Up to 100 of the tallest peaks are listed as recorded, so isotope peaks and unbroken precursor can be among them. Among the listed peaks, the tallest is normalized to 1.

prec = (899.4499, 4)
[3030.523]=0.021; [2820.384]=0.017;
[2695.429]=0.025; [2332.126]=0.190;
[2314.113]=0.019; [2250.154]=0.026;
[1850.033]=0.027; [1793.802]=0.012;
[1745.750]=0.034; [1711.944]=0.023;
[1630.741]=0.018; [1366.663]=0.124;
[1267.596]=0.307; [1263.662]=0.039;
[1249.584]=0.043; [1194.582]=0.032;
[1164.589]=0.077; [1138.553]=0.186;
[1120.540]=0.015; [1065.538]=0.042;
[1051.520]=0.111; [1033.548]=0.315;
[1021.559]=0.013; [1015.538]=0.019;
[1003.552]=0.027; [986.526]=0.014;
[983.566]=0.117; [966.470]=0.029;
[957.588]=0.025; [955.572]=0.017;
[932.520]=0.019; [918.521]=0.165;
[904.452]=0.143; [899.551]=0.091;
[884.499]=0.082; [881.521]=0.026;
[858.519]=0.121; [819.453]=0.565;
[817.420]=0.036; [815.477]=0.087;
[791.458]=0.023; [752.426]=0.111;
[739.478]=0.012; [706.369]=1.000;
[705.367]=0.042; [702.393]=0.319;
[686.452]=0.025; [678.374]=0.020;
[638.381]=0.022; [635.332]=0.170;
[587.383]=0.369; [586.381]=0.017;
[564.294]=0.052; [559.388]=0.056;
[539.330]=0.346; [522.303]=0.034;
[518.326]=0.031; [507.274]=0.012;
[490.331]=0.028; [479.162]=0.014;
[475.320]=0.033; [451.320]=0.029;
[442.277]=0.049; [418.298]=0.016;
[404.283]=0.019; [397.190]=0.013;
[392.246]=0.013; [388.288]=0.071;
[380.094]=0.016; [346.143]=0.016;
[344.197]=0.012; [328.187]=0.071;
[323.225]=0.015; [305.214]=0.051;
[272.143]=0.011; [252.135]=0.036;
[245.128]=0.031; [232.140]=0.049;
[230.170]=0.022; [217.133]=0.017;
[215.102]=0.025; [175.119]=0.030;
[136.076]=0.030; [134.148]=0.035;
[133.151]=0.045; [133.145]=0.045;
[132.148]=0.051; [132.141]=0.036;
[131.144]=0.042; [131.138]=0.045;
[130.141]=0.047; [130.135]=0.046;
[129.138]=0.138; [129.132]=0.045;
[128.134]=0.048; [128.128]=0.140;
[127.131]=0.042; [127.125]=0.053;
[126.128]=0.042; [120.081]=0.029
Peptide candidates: {"(+304.21)-SGDAAIVDMVPGK(+304.21)PMC(+47.98)VESFSDYPPLGR": "strong"}
Modified residues: a TMTpro tag on the N-terminus, a TMTpro tag on K13 and trioxidation on C16
Matched intensity: 82%
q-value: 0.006
Precursor neutral mass: 3593.770 Da
Order not shown by the fragments: G2-D3, P11-K13, P14-C16, P25-L26
Annotation:
120.081: imm. F
126.128: reporter
127.125: reporter
127.131: reporter
128.128: reporter
128.134: reporter
129.132: reporter
129.138: reporter
130.135: reporter
130.141: reporter
131.138: reporter
131.144: reporter
132.141: reporter
132.148: reporter
133.145: reporter
133.151: reporter
134.148: reporter
136.076: imm. Y
175.119: y1
215.102: internal-VD
232.140: y2
305.214: whole tag
328.187: internal-IVD
346.143: internal-VDM
380.094: internal-PMC(+47.98)
392.246: b1
442.277: y4
479.162: internal-PMC(+47.98)V
490.331: internal-GK(+304.21)
522.303: y5-NH3
539.330: y5
564.294: b3
587.383: internal-PGK(+304.21)
635.332: b4
678.374: a5
686.452: internal-VPGK(+304.21)
702.393: y6
706.369: b5
791.458: a6
815.477: internal-PGK(+304.21)PM
817.420: y7
819.453: b6
904.452: y8
918.521: b7
966.470: internal-PGK(+304.21)PMC(+47.98)
1015.538: b8-H2O
1033.548: b8
1051.520: y9
1120.540: y10-H2O
1138.553: y10
1164.589: b9
1249.584: y11-H2O
1263.662: b10
1267.596: y11
1366.663: y12
1745.750: y15
1850.033: b13
2314.113: y18-H2O
2332.126: y18

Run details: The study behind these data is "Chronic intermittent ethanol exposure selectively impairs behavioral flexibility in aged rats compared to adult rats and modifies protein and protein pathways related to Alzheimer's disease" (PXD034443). The sample derives from Rattus norvegicus. The sample: material: hippocampus; time: young adult (8 weeks old at start); tmt mix: ethanol gavage and water gavage rats; fraction: 23. Proteins were subjected to digestion with trypsin. MS instrument: Q Exactive HF.